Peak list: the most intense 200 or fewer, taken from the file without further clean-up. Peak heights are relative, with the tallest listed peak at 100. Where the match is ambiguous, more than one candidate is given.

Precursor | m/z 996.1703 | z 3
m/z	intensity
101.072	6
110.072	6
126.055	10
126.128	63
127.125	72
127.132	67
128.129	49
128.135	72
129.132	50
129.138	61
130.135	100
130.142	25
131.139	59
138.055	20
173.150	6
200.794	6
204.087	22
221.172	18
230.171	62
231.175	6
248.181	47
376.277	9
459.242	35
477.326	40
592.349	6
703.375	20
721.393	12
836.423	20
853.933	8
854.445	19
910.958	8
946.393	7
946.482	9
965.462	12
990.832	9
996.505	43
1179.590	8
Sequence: [TMT6plex]-NDGVK[TMT6plex]ESSESTNTTIEDEDTK[TMT6plex]
Confidence: probable, 90%
Elemental formula: C114[13C]12H207N28[15N]3O51; Error: +0.7 ppm; Matched intensity: 79%; Bonds covered: 9 of 20; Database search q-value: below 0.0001; Protein match: Calcium/calmodulin-dependent protein kinase type II subunit alpha (Camk2a, P11798); Taxon: Mus musculus; Observed mass: 2985.489 Da; Residues whose order the peaks leave open: N1-D2, G3-N12, T14-I15
Peak labels: 126.13 (tag reporter) | 127.13 (tag reporter) | 127.13 (tag reporter) | 128.13 (tag reporter) | 128.14 (tag reporter) | 129.13 (tag reporter) | 129.14 (tag reporter) | 130.14 (tag reporter) | 130.14 (tag reporter) | 131.14 (tag reporter) | 230.17 (tag ion) | 231.18 (tag ion isotope) | 376.28 (y1) | 459.24 (b2) | 477.33 (y2) | 592.35 (y3) | 703.38 (y4-H2O) | 721.39 (y4) | 836.42 (y5) | 853.93 (b12 2+) | 946.48 (b14-NH3 2+) | 965.46 (y6) | 1179.59 (y8)

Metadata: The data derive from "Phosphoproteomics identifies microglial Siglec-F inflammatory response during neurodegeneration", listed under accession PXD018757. Biological source: Mus musculus. Experimental condition: method: TMT labelled, phosphopeptide enrichment, LC-MS/MS. Proteolysis was carried out with trypsin. Fragmentation was carried out by HCD.